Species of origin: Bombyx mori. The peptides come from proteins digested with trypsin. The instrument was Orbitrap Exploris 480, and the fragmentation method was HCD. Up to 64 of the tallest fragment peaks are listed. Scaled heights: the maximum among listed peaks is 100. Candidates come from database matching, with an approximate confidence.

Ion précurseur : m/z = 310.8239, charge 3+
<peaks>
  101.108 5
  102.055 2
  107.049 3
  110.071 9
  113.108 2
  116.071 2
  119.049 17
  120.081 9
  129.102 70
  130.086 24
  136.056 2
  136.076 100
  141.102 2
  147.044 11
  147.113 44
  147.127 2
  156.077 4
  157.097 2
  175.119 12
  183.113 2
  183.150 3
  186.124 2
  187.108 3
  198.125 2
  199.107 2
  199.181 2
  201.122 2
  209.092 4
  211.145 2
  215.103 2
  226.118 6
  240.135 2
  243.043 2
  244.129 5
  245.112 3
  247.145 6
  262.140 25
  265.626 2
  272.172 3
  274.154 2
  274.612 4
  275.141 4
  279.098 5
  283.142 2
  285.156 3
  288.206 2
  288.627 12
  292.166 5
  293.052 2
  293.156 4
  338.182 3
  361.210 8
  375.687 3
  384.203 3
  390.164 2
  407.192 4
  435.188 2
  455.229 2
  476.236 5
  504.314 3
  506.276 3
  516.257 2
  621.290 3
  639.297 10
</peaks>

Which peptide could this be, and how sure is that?
YKYDVDK
P(correct): 0.99

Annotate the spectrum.
K immonium 101.11
y1-18 129.10
y1-17 130.09
Y immonium 136.08
y1 147.11
internal DV-28 187.11
internal DV 215.10
y2-18 244.13
y2-17 245.11
y2 262.14
b2-18 274.15
b2-17 275.14
internal YD 279.10
b2 292.17
y3 361.21
y6-17^2 375.69
y6^2 384.20
internal KYD 407.19
b3 455.23
y4 476.24
y5-18 621.29
y5 639.30

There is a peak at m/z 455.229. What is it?
The ion at m/z 455.229 is b3, corresponding to the first 3 residues (YKY), charge 1+.